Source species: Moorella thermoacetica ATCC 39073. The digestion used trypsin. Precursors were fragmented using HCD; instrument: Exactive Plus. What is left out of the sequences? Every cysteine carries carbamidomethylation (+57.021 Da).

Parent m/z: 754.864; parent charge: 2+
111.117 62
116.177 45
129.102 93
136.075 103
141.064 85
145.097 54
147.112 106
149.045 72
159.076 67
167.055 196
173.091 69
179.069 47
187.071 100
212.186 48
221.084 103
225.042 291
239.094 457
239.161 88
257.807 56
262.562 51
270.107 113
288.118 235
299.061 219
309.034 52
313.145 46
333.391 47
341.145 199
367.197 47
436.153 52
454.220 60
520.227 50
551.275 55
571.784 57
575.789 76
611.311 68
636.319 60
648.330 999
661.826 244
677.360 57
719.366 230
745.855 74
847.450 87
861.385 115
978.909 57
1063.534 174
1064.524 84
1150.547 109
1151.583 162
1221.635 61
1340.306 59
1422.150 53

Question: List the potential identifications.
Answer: {"GETASSEKAPPSGYK": "almost certain"}

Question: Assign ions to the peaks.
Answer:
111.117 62 ?
116.177 45 ?
129.102 93 y1-H2O
136.075 103 Imm-Y
141.064 85 ?
145.097 54 internal TA-CO
147.112 106 y1
149.045 72 ?
159.076 67 a2
167.055 196 ?
173.091 69 internal TA
179.069 47 ?
187.071 100 b2
212.186 48 ?
221.084 103 ?
225.042 291 ?
239.094 457 ?
239.161 88 ?
257.807 56 ?
262.562 51 ?
270.107 113 b3-H2O
288.118 235 b3
299.061 219 ?
309.034 52 ?
313.145 46 ?
333.391 47 ?
341.145 199 b4-H2O
367.197 47 y3
436.153 52 ?
454.220 60 y4
520.227 50 ?
551.275 55 y5
571.784 57 ?
575.789 76 y11²⁺
611.311 68 y12²⁺
636.319 60 ?
648.330 999 y6
661.826 244 y13²⁺
677.360 57 ?
719.366 230 y7
745.855 74 prec-H2O²⁺
847.450 87 y8
861.385 115 b9
978.909 57 ?
1063.534 174 y10
1064.524 84 ?
1150.547 109 y11
1151.583 162 ?
1221.635 61 ?
1340.306 59 ?
1422.150 53 ?